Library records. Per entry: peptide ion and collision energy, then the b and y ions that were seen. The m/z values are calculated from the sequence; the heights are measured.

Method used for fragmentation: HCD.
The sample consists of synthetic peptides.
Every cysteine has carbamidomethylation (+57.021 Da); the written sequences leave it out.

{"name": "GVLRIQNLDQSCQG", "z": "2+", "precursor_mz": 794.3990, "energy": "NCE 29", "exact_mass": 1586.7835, "Mz": [204.098, 364.129, 426.282, 451.161, 505.293, 539.366, 569.322, 612.838, 667.425, 694.246, 781.468, 894.552, 1009.579, 1137.637, 1224.670, 1384.700], "y": [54, 41, 26, 15, 13, 17, 9, 20, 54, 10, 43, 65, 100, 67, 54, 29], "ann": ["y2", "y3", "b4", "y4", "b9(2+)", "b5", "b10(2+)", "b11(2+)", "b6", "y6", "b7", "b8", "b9", "b10", "b11", "b12"]}

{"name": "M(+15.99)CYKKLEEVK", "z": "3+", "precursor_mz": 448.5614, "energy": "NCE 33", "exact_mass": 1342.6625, "Mz": [147.113, 246.181, 308.073, 309.179, 364.167, 373.226, 375.224, 420.709, 437.274, 471.137, 485.230, 504.266, 518.805, 549.752, 598.821, 617.350, 745.445, 873.540], "y": [91, 100, 21, 7, 3, 12, 17, 5, 17, 11, 3, 44, 30, 8, 25, 33, 18, 4], "ann": ["y1", "y2", "b2", "y5(2+)", "b5(2+)", "y6(2+)", "y3", "b6(2+)", "y7(2+)", "b3", "b7(2+)", "y4", "y8(2+)", "b8(2+)", "y9(2+)", "y5", "y6", "y7"]}

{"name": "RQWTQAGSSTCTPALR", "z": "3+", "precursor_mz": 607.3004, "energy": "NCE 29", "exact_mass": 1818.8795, "Mz": [175.119, 228.650, 285.167, 350.680, 359.189, 386.198, 409.713, 414.709, 453.229, 456.293, 458.225, 471.246, 525.256, 557.341, 572.294, 700.353, 717.371, 771.390, 818.419, 828.411, 905.451, 915.443, 992.483, 1002.475, 1049.504, 1103.523, 1120.542], "y": [21, 13, 10, 13, 7, 15, 15, 18, 13, 98, 15, 25, 10, 63, 27, 72, 100, 64, 54, 52, 27, 49, 21, 16, 27, 10, 9], "ann": ["y1", "y4(2+)", "b2", "b5(2+)", "y6(2+)", "b6(2+)", "y7(2+)", "b7(2+)", "y8(2+)", "y4", "b8(2+)", "b3", "y10(2+)", "y5", "b4", "b5", "y6", "b6", "y7", "b7", "y8", "b8", "y9", "b9", "y10", "b10", "y11"]}

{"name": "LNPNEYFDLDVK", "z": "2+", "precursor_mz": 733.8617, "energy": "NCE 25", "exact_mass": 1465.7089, "Mz": [147.113, 228.134, 246.181, 361.208, 474.292, 589.319, 620.298, 677.320, 736.388, 899.451, 1028.494, 1142.536, 1239.589], "y": [1, 11, 5, 1, 2, 2, 100, 5, 5, 7, 5, 4, 26], "ann": ["y1", "b2", "y2", "y3", "y4", "y5", "y10(2+)", "y11(2+)", "y6", "y7", "y8", "y9", "y10"]}

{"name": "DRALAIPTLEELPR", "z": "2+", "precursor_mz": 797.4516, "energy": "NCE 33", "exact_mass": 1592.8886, "Mz": [272.135, 272.172, 385.256, 514.298, 640.378, 739.938, 954.525, 1080.605, 1138.647, 1209.647, 1322.731], "y": [7, 7, 21, 14, 14, 100, 36, 7, 7, 14, 21], "ann": ["b2", "y2", "y3", "y4", "b6", "y13(2+)", "y8", "b10", "y10", "b11", "b12"]}

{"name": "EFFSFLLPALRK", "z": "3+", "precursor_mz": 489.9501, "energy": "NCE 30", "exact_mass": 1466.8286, "Mz": [277.118, 292.698, 349.240, 405.782, 416.298, 479.316, 487.335, 511.219, 522.832, 584.388, 596.366, 658.287, 697.472, 771.371, 810.556, 957.624, 1044.656], "y": [3, 28, 7, 4, 2, 8, 6, 1, 19, 100, 10, 2, 18, 1, 9, 2, 1], "ann": ["b2", "y5(2+)", "y6(2+)", "y7(2+)", "y3", "y8(2+)", "y4", "b4", "y9(2+)", "y5", "y10(2+)", "b5", "y6", "b6", "y7", "y8", "y9"]}

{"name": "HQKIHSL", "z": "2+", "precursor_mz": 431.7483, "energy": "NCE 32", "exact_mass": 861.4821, "Mz": [110.071, 132.102, 219.134, 266.125, 322.685, 356.193, 366.201, 394.220, 507.304, 597.372, 644.363, 725.430], "y": [100, 6, 15, 16, 32, 14, 16, 4, 12, 9, 4, 4], "ann": ["immonium H", "y1", "y2", "b2", "b5(2+)", "y3", "b6(2+)", "b3", "b4", "y5", "b5", "y6"]}

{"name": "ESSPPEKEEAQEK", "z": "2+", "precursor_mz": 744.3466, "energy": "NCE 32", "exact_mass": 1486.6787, "Mz": [147.113, 217.082, 276.155, 304.114, 404.214, 475.251, 544.267, 592.793, 604.294, 636.309, 679.825, 733.336, 861.431, 884.400, 990.474, 1013.442, 1084.479, 1087.527, 1184.579, 1212.538, 1271.611, 1341.580], "y": [7, 2, 7, 2, 2, 6, 14, 100, 4, 17, 5, 6, 6, 1, 3, 2, 2, 23, 11, 2, 2, 2], "ann": ["y1", "b2", "y2", "b3", "y3", "y4", "y9(2+)", "y10(2+)", "y5", "y11(2+)", "y12(2+)", "y6", "y7", "b8", "y8", "b9", "b10", "y9", "y10", "b11", "y11", "b12"]}

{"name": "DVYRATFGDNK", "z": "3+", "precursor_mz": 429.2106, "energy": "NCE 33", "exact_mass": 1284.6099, "Mz": [147.113, 215.103, 261.156, 267.637, 290.640, 376.183, 433.204, 454.733, 534.267, 536.265, 580.273, 585.799, 605.304, 681.320, 706.352, 752.357, 910.442, 1025.469], "y": [61, 22, 100, 4, 1, 9, 55, 9, 16, 90, 27, 4, 13, 4, 16, 9, 4, 3], "ann": ["y1", "b2", "y2", "b4(2+)", "y5(2+)", "y3", "y4", "y8(2+)", "b4", "y9(2+)", "y5", "y10(2+)", "b5", "y6", "b6", "y7", "b8", "b9"]}

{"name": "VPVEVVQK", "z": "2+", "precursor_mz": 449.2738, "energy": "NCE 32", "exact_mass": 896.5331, "Mz": [147.113, 197.128, 275.171, 374.240, 399.740, 425.239, 473.308, 524.308, 602.351, 701.419, 798.472], "y": [11, 26, 12, 13, 100, 24, 10, 15, 48, 45, 29], "ann": ["y1", "b2", "y2", "y3", "y7(2+)", "b4", "y4", "b5", "y5", "y6", "y7"]}